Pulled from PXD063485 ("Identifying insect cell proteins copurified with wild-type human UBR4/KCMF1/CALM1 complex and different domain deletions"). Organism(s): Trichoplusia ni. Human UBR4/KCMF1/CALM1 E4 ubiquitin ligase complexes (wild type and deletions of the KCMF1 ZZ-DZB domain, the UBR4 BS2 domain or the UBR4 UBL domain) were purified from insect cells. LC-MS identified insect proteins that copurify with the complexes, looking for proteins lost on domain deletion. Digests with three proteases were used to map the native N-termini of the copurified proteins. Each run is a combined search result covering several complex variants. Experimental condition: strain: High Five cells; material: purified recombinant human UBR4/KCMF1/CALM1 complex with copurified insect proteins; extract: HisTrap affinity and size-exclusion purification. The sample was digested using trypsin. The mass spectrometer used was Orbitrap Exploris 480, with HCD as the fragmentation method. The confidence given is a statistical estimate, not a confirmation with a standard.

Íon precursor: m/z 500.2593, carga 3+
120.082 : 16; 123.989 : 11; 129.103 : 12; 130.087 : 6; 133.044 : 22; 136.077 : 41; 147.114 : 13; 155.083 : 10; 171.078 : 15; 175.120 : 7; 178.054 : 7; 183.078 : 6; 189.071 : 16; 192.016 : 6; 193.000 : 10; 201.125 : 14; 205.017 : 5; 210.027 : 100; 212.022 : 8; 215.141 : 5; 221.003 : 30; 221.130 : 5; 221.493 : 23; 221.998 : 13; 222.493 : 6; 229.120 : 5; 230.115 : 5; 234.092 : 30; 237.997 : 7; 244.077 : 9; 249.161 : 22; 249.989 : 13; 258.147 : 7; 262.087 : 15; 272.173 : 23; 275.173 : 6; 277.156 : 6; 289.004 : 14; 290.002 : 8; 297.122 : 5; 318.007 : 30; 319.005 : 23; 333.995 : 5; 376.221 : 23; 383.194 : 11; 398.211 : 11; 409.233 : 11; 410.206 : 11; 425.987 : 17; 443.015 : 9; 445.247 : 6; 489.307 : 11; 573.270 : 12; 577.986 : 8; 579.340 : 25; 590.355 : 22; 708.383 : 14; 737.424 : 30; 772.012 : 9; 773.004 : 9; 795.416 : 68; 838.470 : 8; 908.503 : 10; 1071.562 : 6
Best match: QADIYISEGLHPR (confidence 90%); QADLYISEGLHPR (confidence 10%)
Chemical formula: C66H103N19O21
Calculated mass: 1497.7576 Da
Backbone bonds with an ion: 8 of 12
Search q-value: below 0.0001
Protein's organism: Trichoplusia ni
Measured neutral mass: 1497.756 Da
Matched peaks (best match): y7 (795.42), Imm-Y (136.08), y5 (579.34), y2 (272.17), y6 (708.38), b5-18 (573.27), b4-18 (410.21), y7^2 (398.21), y3 (409.23), y8 (908.50), y1 (175.12), b2-17 (183.08), y9 (1071.56), b3-18 (297.12)